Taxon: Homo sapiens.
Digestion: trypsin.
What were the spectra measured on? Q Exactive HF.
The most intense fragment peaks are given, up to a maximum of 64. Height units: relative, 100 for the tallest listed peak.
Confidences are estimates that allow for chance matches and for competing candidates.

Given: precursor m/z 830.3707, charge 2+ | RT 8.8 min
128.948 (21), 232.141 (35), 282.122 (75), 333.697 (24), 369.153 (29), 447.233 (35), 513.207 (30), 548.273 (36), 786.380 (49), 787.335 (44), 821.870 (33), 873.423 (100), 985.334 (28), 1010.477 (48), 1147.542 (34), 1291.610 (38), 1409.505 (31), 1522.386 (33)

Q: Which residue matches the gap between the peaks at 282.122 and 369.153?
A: Difference 87.031, in line with serine (S) (residue mass 87.032).

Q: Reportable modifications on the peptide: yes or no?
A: No, none.

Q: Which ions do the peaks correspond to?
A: y2+ 232.141; y4+ 447.233; y7+ 786.380; y8+ 873.423; y9+ 1010.477; y10+ 1147.542; y12+ 1291.610; b3+ 282.122; b4+ 369.153; b6+ 513.207; b8+ 787.335; precursor-NH3++ 821.870

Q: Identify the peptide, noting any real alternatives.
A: SGHSGSHHSHTTSQGR
Confidence: high, 99%

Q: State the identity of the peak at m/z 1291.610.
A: At m/z 1291.610: y12+, corresponding to the last 12 residues (GSHHSHTTSQGR), charge 1+.

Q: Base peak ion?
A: m/z 873.423 corresponds to y8+, i.e. the last 8 residues (SHTTSQGR), charge 1+.

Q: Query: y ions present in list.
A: y2, y4, y7, y8, y9, y10 and y12.